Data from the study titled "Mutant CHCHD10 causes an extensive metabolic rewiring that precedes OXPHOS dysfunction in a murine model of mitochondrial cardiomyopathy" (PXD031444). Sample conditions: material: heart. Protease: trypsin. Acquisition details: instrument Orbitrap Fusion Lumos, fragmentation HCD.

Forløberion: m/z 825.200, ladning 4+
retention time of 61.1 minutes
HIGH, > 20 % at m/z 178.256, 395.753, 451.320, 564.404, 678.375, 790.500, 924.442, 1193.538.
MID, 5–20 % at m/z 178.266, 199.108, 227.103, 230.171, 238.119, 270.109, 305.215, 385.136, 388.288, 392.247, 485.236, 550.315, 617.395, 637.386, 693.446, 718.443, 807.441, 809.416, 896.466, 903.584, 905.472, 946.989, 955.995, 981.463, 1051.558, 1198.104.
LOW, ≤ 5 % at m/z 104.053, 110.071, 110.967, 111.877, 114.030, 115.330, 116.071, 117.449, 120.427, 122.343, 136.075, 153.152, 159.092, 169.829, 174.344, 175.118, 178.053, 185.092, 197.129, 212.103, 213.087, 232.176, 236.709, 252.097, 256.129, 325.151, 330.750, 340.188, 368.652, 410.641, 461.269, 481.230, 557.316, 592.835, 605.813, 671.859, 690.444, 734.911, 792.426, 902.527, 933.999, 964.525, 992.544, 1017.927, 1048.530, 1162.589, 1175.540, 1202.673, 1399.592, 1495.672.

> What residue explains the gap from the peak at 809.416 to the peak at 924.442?
The residue mass of aspartate (D) is 115.027, which matches the gap of 115.026.

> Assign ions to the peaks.
451.320 (y1+ +K[TMTpro]); 564.404 (y2+ +L); 693.446 (y3+ +E); 790.500 (y4+ +P); 395.753 (y4++); 903.584 (y5+ +L); 392.247 (b1+ +[TMTpro]-S); 550.315 (b3+ +SA); 678.375 (b4+ +Q); 809.416 (b5+ +M); 924.442 (b6+ +D); 981.463 (b7+ +G); 1193.538 (b9+ +PD); 905.472 (b12++ +PSK[TMTpro]); 955.995 (b13++ +T); 1162.589 (b18++); 1198.104 (b19++ +A); 461.269 (b2-H2O+); 1175.540 (b9-H2O+); 896.466 (b12-H2O++); 946.989 (b13-H2O++); 185.092 (int. PS); 199.108 (int. TP); 213.087 (int. PD); 227.103 (int. PE); 238.119 (int. PSA-H2O); 256.129 (int. PSA); 270.109 (int. DGP); 340.188 (int. LPE); 385.136 (int. DGPD); 485.236 (int. PSASAA); 617.395 (int. PSK[TMTpro]); 718.443 (int. PSK[TMTpro]T); 902.527 (int. PSK[TMTpro]TPS); 104.053 (imm M); 305.215 (cleaved tag)

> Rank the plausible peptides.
{"[TMTpro]-SSAQMDGPDPSK[TMTpro]TPSASAALPELK[TMTpro]": 0.99}

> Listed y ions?
y1, y2, y3, y4 and y5.